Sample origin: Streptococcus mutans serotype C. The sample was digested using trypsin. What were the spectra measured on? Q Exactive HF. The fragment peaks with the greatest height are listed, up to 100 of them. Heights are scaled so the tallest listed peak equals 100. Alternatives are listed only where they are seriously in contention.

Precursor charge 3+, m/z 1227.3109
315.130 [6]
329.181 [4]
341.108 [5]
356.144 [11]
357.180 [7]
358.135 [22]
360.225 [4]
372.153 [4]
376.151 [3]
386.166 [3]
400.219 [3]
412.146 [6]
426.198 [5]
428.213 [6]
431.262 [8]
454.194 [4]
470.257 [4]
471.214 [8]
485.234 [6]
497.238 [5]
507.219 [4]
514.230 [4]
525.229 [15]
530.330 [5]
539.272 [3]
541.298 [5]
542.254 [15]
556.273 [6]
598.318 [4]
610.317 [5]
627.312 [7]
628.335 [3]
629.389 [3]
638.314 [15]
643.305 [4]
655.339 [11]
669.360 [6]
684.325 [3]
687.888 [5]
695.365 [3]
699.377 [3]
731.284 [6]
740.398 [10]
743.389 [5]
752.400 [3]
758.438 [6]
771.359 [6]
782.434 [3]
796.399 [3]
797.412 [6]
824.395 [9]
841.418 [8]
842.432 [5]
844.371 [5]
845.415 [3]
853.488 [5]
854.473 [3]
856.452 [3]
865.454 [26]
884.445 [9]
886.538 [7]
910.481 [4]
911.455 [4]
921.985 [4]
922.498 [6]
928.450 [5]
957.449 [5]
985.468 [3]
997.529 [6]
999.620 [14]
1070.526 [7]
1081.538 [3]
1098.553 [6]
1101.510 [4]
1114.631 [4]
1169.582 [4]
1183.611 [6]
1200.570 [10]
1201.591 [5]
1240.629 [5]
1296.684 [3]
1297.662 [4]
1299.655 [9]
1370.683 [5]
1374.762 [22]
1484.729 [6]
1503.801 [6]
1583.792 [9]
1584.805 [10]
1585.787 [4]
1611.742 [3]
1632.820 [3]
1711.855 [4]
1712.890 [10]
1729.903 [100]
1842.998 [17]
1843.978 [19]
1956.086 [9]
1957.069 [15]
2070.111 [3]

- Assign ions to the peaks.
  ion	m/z
y3 +NVK	360.225
y4 +A	431.262
y5 +V	530.330
y6 +V	629.389
y7 +E	758.438
y8 +K	886.538
y9 +I	999.620
y10 +D	1114.631
y12 +PY	1374.762
y12(2+)	687.888
y13 +E	1503.801
y13(2+)	752.400
y14 +E	1632.820
y15 +P	1729.903
y15(2+)	865.454
y16 +I	1842.998
y16(2+)	921.985
y17 +I	1956.086
b4	358.135
b5 +I	471.214
b6 +A	542.254
b7 +L	655.339
b8 +W	841.418
b9 +S	928.450
b10 +G	985.468
b11 +I	1098.553
b12 +A	1169.582
b13 +A	1240.629
b14 +G	1297.662
y13-H2O(2+)	743.389
y15-NH3	1712.890
y15-H2O(2+)	856.452
y21-NH3(2+)	1183.611
b4-NH3	341.108
b5-NH3	454.194
b6-NH3	525.229
b7-NH3	638.314
b8-NH3	824.395
b11-NH3	1081.538
int. ADQ	315.130
int. SGIA	329.181
int. PEE	356.144
int. GADQ	372.153
int. PYD	376.151
int. ADQI	428.213
int. DQII	470.257
int. PEEPYD	731.284

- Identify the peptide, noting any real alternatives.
  NAGDIALWSGIAAGADQIIIPEEPYDIKEVVANVK (prob. 99%)

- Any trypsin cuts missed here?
  1: after K28.

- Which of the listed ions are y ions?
  y3, y4, y5, y6, y7, y8, y9, y10, y12, y13, y14, y15, y16 and y17.

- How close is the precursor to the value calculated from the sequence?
  Compared with the calculated m/z (1227.3121), the error amounts to -1.0 ppm.

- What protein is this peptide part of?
  ATP-dependent 6-phosphofructokinase (pfkA, Q8DTX6), residues 172 to 206.